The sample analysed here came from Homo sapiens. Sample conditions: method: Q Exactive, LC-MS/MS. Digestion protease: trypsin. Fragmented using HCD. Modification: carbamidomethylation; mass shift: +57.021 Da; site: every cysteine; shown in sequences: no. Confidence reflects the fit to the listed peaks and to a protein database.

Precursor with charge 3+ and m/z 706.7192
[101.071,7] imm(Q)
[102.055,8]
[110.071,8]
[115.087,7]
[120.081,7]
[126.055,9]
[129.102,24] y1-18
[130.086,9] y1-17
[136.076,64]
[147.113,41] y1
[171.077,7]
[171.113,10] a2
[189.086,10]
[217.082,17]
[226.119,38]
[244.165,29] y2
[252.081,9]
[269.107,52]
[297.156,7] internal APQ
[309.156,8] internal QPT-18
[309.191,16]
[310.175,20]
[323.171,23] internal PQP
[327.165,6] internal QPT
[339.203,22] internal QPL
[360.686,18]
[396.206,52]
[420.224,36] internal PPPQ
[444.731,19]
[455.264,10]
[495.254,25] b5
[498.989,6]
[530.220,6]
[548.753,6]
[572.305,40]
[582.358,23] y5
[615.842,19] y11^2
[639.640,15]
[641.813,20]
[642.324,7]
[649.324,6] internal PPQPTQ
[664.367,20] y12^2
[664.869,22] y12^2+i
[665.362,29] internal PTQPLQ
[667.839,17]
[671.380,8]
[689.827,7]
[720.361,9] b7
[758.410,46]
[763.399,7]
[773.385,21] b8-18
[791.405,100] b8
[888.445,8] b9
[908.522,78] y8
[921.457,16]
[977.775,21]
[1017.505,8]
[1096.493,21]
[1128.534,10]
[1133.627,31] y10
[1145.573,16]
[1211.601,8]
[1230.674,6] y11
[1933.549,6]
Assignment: TPAPQPQAPPPQPTQPLQPK
Probability: 90%
Monoisotopic mass: 2117.1269 Da
Mass error: +4.2 ppm
Explained intensity: 48%
Bonds covered: 9 of 19
Precursor neutral mass: 2117.136 Da
Order taken from the database: T1-Q5, P6-Q7, P11-Q12, P13-Q15, P16-Q18